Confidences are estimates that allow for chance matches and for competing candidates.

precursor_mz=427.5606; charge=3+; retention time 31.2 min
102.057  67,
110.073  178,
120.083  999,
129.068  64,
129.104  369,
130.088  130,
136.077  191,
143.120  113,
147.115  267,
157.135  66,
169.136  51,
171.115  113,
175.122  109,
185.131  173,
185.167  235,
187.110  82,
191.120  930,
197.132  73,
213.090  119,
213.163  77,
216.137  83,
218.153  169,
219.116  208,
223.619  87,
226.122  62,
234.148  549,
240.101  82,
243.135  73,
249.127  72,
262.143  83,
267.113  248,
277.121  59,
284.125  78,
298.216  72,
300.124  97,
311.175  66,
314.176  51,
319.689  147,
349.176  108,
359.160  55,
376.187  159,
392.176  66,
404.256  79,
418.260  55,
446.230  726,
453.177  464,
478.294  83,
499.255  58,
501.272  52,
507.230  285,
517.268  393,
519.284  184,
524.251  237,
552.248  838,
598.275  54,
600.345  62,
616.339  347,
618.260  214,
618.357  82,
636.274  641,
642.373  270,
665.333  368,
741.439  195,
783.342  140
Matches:
1. HEGEVIVAPDSK (prob. 0.99)
PTMs: none
Formula: C55H89N15O20
Matched intensity: 43%
Backbone bonds with an ion: 9 of 11
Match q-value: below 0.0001
Observed mass: 1279.660 Da
Fragment ions: [(102.057, "imm(E)"), (110.073, "imm(H)"), (129.104, "y1-H2O"), (130.088, "y1-NH3"), (147.115, "y1"), (216.137, "y2-H2O"), (223.619, "y4(2+)"), (234.148, "y2"), (267.113, "b2"), (300.124, "PDS internal"), (349.176, "y3"), (446.230, "y4"), (453.177, "b4"), (499.255, "y5-H2O"), (517.268, "y5"), (524.251, "a5"), (552.248, "b5"), (616.339, "y6"), (665.333, "b6")]
Probably mixed in: AFEMNDK, charge 2, m/z 427.70; its peaks: b2 219.116, y2 262.143, y3 376.187, y4 507.230, y5 636.274, y6 783.342

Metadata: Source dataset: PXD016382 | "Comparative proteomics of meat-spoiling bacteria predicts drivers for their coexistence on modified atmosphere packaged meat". Experimental condition: material: bacterial cells; medium: meat simulation medium; time: exponential growth phase. Enzyme: trypsin. MS2 spectra: HCD, acquired on Q Exactive HF-X.